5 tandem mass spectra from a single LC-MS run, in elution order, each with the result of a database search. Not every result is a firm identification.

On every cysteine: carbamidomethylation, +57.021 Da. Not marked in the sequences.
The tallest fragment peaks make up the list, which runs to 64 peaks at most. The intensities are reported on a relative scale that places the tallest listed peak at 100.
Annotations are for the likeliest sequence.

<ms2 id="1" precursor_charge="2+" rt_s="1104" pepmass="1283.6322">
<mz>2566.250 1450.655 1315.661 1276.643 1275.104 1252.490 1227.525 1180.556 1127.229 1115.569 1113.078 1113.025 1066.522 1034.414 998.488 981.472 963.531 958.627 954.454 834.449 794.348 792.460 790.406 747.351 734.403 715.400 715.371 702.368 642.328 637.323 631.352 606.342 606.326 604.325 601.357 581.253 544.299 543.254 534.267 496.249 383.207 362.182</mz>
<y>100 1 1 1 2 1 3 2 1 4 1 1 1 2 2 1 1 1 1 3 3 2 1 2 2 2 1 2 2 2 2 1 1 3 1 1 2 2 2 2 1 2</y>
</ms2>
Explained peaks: 604.33 y6, 1115.57 y11, 1315.66 y13 +AQ(+0.98), 998.49 y20(2+), 1113.03 y22(2+) +QT, 642.33 b7, 1066.52 b11, 715.37 y7-17, 954.45 y19-17(2+), 1275.10 parent-17(2+), 2566.25 parent
Proposed sequence: VNAGQTAPAQQGQAQ(+0.98)PGQTQPGTTTK
Conf.: uncertain
Competing matches: VNAGQTAPAQQGQAQPGQTQPGTTTK isolated at M+1 [outside chance]; VNAGQTAPAQQGQ(+0.98)AQPGQTQPGTTTK [outside chance]
Neutral mass: 2565.250 Da

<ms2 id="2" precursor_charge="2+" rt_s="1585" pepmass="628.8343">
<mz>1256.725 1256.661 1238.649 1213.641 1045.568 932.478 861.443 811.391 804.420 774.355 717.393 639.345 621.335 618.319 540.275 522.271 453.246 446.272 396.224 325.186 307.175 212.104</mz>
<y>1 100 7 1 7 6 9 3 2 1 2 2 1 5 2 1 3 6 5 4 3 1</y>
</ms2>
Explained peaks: 446.27 y4, 618.32 y6 +GD, 717.39 y7 +V, 804.42 y8 +S, 861.44 y9 +G, 932.48 y10 +A, 1045.57 y11 +L, 212.10 b2 +QT(-18.01), 325.19 b3 +L, 396.22 b4 +A, 453.25 b5 +G, 540.28 b6 +S, 639.35 b7 +V, 811.39 b9 +GD, 307.18 b3-18, 522.27 b6-18, 621.34 b7-18, 1256.66 parent
Proposed sequence: QT(-18.01)LAGSVGDTVAR
Conf.: probable
Monoisotopic mass: 1255.6521 Da; Explained intensity: 94%; Protein: Autotransporter protein (CCNA_00290, A0A0H3C5K7); Neutral mass: 1255.654 Da; Stretches of unproven order: Q1-T2, G8-D9, T10-R13

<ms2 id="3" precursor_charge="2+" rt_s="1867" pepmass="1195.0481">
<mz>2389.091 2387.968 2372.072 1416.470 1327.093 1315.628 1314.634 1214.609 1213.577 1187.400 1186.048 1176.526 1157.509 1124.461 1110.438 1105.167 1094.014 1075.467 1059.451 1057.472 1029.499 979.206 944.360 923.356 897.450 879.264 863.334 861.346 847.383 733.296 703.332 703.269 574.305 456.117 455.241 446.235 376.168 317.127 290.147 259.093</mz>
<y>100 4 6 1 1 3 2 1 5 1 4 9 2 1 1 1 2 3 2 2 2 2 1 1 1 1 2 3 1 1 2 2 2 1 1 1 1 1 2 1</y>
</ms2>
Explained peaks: 290.15 y2 +DR, 446.24 y4 +GV, 574.31 y5 +Q, 703.33 y6 +E, 1213.58 y11, 1314.63 y12 +T, 1029.50 y19(2+), 1094.01 y20(2+) +E, 703.27 b6, 861.35 b8 +GT, 1075.47 b10 +TL, 1176.53 b11 +T, 944.36 b9-18, 1057.47 b10-18, 1186.05 parent-18(2+), 2389.09 parent, 1315.63 y12+i
Proposed sequence: AMEQQN(+0.98)GTTLTPDQAVEQGVDR
Conf.: favoured
Competing matches: AMEQQ(+0.98)NGTTLTPDQAVEQGVDR [outside chance]; AMEQ(+0.98)QNGTTLTPDQAVEQGVDR [outside chance]
Protein: Parvulin-like PPIase (CCNA_01971, A0A0H3C975); Neutral mass: 2388.082 Da

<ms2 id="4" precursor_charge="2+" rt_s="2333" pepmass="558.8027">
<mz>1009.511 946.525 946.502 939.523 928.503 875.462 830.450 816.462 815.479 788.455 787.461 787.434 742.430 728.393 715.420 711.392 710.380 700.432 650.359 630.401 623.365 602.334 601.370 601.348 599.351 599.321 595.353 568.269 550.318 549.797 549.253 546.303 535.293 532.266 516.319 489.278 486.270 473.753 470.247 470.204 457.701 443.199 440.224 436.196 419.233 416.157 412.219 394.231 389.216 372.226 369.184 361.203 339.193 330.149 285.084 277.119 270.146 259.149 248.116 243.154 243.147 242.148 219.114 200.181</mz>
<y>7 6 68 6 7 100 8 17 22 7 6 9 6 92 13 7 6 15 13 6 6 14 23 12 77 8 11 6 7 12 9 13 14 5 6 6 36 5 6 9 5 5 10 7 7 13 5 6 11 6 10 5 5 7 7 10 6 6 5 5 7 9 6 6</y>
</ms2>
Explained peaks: 486.27 y4, 599.35 y5 +L, 728.39 y6 +E, 875.46 y7 +F, 946.50 y8 +A, 473.75 y8(2+), 242.15 b3 +GLA, 389.22 b4 +F, 787.43 b7 +ELR, 394.23 b7(2+), 710.38 y6-18, 928.50 y8-18, 549.80 parent-18(2+), 219.11 internal-AF, 277.12 internal-FE, 546.30 internal-FELR
Proposed sequence: GLAFELRPVD
Conf.: secure
Monoisotopic mass: 1115.5975 Da; Explained intensity: 53%; Protein: Maleylpyruvate isomerase (CCNA_03683, A0A0H3CFM6); Neutral mass: 1115.591 Da; Specificity: one end was not made by the enzyme; Stretches of unproven order: G1-L2, P8-D10

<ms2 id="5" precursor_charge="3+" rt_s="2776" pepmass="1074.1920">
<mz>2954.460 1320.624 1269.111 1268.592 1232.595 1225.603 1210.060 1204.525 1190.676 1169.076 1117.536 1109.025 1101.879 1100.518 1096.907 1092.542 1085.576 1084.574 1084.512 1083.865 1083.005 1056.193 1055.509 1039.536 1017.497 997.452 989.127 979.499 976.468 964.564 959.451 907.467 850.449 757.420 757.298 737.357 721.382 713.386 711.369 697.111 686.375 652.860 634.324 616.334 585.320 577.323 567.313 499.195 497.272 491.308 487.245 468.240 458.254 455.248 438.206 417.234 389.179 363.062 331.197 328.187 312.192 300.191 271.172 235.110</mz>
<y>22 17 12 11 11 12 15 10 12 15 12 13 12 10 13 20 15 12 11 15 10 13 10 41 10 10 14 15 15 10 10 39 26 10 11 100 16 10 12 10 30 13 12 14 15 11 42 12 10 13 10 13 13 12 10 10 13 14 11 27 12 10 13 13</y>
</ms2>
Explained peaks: 577.32 y5, 737.36 y6 +C, 850.45 y7 +I, 907.47 y8 +G, 1092.54 y10 +NA, 652.86 y12(2+) +VL, 1117.54 y21(2+), 328.19 b3 +DVI, 585.32 b6 +ASV, 686.38 b7 +T, 757.42 b8 +A, 1109.03 y21-17(2+), 468.24 b5-18, 567.31 b6-18, 1039.54 b11-18, 1225.60 b13-17, 300.19 a3
Proposed sequence: DVIASVTAQTAANQCVNGDVLNAGICSTITR isolated at M+1
Conf.: outside chance
Competing matches: DVIASVTAQTAANQCVN(+0.98)GDVLNAGICSTITR [outside chance]; DVIASVTAQTAAN(+0.98)QCVNGDVLNAGICSTITR [outside chance]
Neutral mass: 3219.554 Da (M+1 peak)

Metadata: Organism of origin: Caulobacter vibrioides NA1000. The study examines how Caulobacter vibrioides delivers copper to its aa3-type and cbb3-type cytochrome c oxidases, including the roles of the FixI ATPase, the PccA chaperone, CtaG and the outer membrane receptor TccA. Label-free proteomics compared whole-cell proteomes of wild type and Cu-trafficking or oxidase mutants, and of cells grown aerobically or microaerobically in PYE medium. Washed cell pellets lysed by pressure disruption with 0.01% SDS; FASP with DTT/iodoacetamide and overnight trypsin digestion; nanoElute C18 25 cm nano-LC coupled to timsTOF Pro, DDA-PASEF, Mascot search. The digesting enzyme was trypsin. The experiment used timsTOF Pro as its mass spectrometer.